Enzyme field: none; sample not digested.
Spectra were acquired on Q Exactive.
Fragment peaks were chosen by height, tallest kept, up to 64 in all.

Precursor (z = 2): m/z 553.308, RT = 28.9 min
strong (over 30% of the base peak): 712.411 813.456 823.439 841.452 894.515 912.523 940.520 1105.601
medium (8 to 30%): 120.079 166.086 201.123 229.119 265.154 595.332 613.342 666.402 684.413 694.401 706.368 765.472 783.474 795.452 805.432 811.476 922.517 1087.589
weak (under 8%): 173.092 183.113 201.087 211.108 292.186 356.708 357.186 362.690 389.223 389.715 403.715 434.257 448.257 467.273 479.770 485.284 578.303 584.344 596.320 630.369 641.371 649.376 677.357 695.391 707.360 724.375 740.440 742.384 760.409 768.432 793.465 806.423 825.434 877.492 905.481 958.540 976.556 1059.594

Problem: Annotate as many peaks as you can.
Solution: 120.079 [imm(F)] | 166.086 [y1] | 173.092 [a2] | 201.087 [b2] | 201.123 [int(VE-CO)] | 211.108 [int(VE-H2O)] | 229.119 [int(VE)] | 265.154 [y2] | 356.708 [b6++] | 357.186 [b3] | 467.273 [b4-H2O] | 485.284 [b4] | 595.332 [b5-H2O] | 596.320 [b5-NH3] | 613.342 [b5] | 684.413 [a6] | 694.401 [b6-H2O] | 712.411 [b6] | 813.456 [a7] | 823.439 [b7-H2O] | 841.452 [b7] | 912.523 [a8] | 922.517 [b8-H2O] | 940.520 [b8] | 958.540 [y8-H2O] | 976.556 [y8] | 1105.601 [p]

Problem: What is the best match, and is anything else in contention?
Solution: EARKQVEVF 0.99

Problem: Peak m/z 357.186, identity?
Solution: The peak at m/z 357.186 comes from b3, that is, the first 3 residues (EAR), charge 1+.

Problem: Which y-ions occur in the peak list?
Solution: y1, y2 and y8.